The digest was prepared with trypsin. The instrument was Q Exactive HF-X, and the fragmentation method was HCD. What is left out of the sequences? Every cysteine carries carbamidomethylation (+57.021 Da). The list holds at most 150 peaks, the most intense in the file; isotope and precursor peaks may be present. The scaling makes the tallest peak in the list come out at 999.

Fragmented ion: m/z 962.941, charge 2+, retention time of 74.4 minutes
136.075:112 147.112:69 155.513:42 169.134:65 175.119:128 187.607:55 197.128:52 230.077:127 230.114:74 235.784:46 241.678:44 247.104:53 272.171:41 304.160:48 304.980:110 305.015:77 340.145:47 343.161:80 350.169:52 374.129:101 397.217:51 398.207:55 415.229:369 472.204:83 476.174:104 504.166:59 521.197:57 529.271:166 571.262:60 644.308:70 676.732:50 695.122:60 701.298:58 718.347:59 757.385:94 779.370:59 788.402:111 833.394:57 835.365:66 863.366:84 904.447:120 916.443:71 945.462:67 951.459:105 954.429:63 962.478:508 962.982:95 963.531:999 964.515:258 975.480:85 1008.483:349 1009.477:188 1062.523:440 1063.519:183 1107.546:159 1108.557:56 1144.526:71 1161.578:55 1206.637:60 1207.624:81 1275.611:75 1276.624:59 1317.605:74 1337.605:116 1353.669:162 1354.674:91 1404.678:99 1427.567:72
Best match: SGNDFENVSAFLDNPGNK
ID confidence: near certain, 99%
PTMs: none | Bond coverage: 12 of 17 | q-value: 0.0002 | Precursor neutral mass: 1923.867 Da | Stretches of unproven order: S1-D4, P15-N17
Fragment assignments: y1+ (147.112), int ENV (343.161), b4+ (374.129), y4-H2O+ (397.217), y4-NH3+ (398.207), y4+ (415.229), b5-NH3+ (504.166), b5+ (521.197), y5+ (529.271), y6+ (644.308), y7+ (757.385), b8+ (863.366), y8+ (904.447), parent-NH3++ (954.429), y9+ (975.480), y10+ (1062.523), y10+ iso1 (1063.519), y11+ (1161.578), y12+ (1275.611), y12+ iso1 (1276.624), y13+ (1404.678)